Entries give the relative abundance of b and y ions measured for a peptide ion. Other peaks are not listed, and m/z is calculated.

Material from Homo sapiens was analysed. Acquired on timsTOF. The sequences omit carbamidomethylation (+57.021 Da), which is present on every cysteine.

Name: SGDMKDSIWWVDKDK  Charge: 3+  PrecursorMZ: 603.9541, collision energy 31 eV
260.0877  34% b3;
262.1397  85% y2;
390.2347  32% y3;
488.7480  87% y7^2;
505.2617  66% y4;
510.7264  99% b9^2;
519.2231  77% b5;
588.8060  81% y9^2;
604.3301  66% y5;
634.2501  64% b6;
710.3670  43% y11^2;
721.2821  44% b7;
775.8872  90% y12^2;
790.4094  61% y6;
833.4007  93% y13^2;
834.3662  31% b8;
861.9114  39% y14^2;
976.4887  100% y7;
1020.4455  50% b9;
1089.5728  46% y8;
1206.5248  32% b10

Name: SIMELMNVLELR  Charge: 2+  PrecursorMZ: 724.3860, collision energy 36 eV
201.1234  26% b2;
288.2030  17% y2;
332.1638  15% b3;
417.2456  30% y3;
461.2065  70% b4;
530.3297  100% y4;
574.2905  27% b5;
629.3981  36% y5;
705.3310  14% b6;
743.4410  79% y6;
819.3739  14% b7;
874.4815  88% y7;
918.4423  15% b8;
987.5656  50% y8;
1031.5264  7% b9;
1116.6082  35% y9;
1160.5690  9% b10;
1247.6487  19% y10

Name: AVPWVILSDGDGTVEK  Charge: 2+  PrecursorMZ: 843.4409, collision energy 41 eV
268.1656  26% b3;
454.2449  57% b4;
533.2930  41% y5;
553.3133  61% b5;
666.3973  83% b6;
705.3414  65% y7;
779.4814  84% b7;
820.3683  44% y8;
907.4003  78% y9;
1020.4844  100% y10;
1133.5685  52% y11;
1232.6368  58% y12;
1418.7162  36% y13

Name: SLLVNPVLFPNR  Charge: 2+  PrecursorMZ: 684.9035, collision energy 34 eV
201.1234  53% b2;
289.1619  7% y2;
314.2074  77% b3;
386.2146  22% y3;
413.2758  22% b4;
527.3188  37% b5;
533.2831  100% y4;
624.3715  27% b6;
646.3671  36% y5;
723.4399  19% b7;
745.4355  30% y6;
836.5240  39% b8;
842.4883  73% y7;
956.5312  67% y8;
983.5924  16% b9;
1055.5996  37% y9;
1168.6837  14% y10